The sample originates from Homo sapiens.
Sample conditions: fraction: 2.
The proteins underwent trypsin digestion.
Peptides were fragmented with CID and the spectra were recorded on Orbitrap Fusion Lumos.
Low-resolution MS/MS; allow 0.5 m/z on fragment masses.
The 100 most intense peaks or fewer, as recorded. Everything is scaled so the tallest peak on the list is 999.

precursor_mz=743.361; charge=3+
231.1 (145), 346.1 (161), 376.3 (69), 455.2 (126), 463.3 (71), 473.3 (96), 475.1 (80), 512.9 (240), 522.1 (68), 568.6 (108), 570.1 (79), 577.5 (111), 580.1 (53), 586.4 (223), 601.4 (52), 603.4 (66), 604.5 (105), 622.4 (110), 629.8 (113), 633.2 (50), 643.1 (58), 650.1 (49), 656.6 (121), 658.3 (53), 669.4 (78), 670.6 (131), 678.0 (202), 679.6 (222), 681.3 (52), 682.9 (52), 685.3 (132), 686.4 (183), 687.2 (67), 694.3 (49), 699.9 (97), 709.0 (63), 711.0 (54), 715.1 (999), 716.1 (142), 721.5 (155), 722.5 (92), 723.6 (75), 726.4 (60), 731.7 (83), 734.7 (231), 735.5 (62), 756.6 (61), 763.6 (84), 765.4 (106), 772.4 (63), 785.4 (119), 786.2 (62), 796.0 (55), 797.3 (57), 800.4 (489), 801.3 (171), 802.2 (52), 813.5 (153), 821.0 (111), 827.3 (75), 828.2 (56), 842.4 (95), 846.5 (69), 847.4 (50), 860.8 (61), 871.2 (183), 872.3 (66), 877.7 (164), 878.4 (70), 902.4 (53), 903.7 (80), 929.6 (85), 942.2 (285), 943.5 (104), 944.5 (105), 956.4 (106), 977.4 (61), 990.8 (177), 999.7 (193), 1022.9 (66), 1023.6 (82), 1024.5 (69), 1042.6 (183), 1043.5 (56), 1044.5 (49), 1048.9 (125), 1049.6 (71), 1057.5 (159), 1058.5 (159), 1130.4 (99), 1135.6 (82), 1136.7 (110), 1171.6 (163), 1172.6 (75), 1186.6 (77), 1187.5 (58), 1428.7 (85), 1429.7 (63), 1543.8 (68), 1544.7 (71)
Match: (tmt)-VWGNVGTVEWADPIEDPD (confidence 99%)
Mods: a TMT 6/10/11-plex tag on the N-terminus
Elemental formula: C98[13C]4H147N22[15N]O33
Share of listed intensity explained: 49%
Backbone bonds with an ion: 13 of 17
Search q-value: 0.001
Source protein: Heterogeneous nuclear ribonucleoprotein Q (SYNCRIP, O60506)
Location: 313-330
Taxon: Homo sapiens
Measured neutral mass: 2227.061 Da
Fragment annotation: 231.1 y2, 346.1 y3, 475.1 y4, 685.3 y6, 800.4 y7, 1057.5 y9, 1186.6 y10, 686.4 b4, 785.4 b5, 842.4 b6, 943.5 b7, 1042.6 b8, 1171.6 b9, 586.4 b9(2+), 679.6 b10(2+), 1428.7 b11, 715.1 b11(2+), 1543.8 b12, 772.4 b12(2+), 821.0 b13(2+), 877.7 b14(2+), 942.2 b15(2+), 999.7 b16(2+), 669.4 b4-NH3, 577.5 b9-H2O(2+), 670.6 b10-H2O(2+), 763.6 b12-H2O(2+), 687.2 b4 13C, 786.2 b5 13C, 801.3 y7 13C, 1043.5 b8 13C, 1172.6 b9 13C, 1187.5 y10 13C, 1429.7 b11 13C, 1544.7 b12 13C